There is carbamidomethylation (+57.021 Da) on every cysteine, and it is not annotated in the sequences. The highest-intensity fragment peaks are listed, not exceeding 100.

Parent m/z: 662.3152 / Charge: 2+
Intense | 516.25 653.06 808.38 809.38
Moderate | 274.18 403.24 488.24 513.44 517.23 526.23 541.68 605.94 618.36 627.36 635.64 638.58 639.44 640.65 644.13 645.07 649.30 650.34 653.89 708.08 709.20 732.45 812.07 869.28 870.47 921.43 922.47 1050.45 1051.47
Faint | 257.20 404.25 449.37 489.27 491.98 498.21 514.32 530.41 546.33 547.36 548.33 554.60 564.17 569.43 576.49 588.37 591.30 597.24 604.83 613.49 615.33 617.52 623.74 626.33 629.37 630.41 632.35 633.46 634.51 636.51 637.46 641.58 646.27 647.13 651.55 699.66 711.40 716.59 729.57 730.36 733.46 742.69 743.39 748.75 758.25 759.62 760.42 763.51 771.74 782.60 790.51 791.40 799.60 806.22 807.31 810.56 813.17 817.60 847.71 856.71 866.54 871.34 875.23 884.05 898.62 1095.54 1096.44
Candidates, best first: {"ICEIPFN[Deamidated]STNK": 0.95, "ICEIPFNSTN[Deamidated]K": 0.05}
The doubt is over which residue is modified.
Chemical formula: C57H90N14O20S | Precursor mass error: -1.4 ppm | Matched intensity: 50% | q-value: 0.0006 | Neutral mass: 1322.616 Da
Marked peaks (first sequence): 274.18 (b2) | 403.24 (b3) | 404.25 (b3 M+1) | 488.24 (a4) | 498.21 (b4-H2O) | 516.25 (b4) | 517.23 (b4 M+1) | 564.17 (y5) | 605.94 (y10^2) | 653.06 (precursor-H2O^2) | 711.40 (y6) | 760.42 (b6) | 808.38 (y7) | 809.38 (y7 M+1) | 921.43 (y8) | 922.47 (y8 M+1) | 1050.45 (y9) | 1051.47 (y9 M+1)

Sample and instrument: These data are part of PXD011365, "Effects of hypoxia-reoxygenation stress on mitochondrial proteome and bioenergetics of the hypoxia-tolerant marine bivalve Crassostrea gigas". Organism(s): Magallana gigas. Sample conditions: material: gill mitochondria; extract: phosphoprotein-enriched mitochondrial proteins. The proteins had been digested by trypsin. Precursor fragmentation: CID. The fragment scans are low resolution (about ±0.5 m/z).